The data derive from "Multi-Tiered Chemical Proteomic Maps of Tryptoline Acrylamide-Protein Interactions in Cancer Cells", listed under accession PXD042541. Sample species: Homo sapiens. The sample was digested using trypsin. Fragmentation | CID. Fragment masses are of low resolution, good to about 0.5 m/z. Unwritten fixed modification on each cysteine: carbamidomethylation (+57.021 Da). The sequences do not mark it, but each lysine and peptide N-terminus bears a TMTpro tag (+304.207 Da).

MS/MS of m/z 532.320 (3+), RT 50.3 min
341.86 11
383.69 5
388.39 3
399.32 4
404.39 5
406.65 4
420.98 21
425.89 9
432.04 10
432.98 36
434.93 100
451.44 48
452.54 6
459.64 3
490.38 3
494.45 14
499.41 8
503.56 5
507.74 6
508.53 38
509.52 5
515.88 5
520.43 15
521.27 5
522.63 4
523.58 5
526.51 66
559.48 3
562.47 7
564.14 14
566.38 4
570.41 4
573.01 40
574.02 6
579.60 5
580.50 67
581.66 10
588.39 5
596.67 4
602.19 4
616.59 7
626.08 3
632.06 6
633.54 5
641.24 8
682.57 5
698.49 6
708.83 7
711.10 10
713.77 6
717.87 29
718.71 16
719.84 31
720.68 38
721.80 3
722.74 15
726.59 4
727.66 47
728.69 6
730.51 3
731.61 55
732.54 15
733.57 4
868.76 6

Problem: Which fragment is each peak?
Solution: y(1) +K 451.44 | y(2) +E 580.50 | y(3) +F 727.66 | y(4)++ +H 432.98 | b(1) +V 404.39 | b(2) +V 503.56 | b(3) +L 616.59 | b(4) +D 731.61 | b(5) +H 868.76 | b(5)++ 434.93 | b(6)++ +F 508.53 | b(7)++ +E 573.01 | y(2)-H2O 562.47 | b(5)-H2O++ 425.89 | b(6)-H2O++ 499.41 | b(7)-H2O++ 564.14 | precursor-H2O+++ 526.51 | y(1) isotope 452.54 | y(2) isotope 581.66 | y(3) isotope 728.69 | b(4) isotope 732.54

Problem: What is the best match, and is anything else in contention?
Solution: VVLDHFEK
Confidence: confident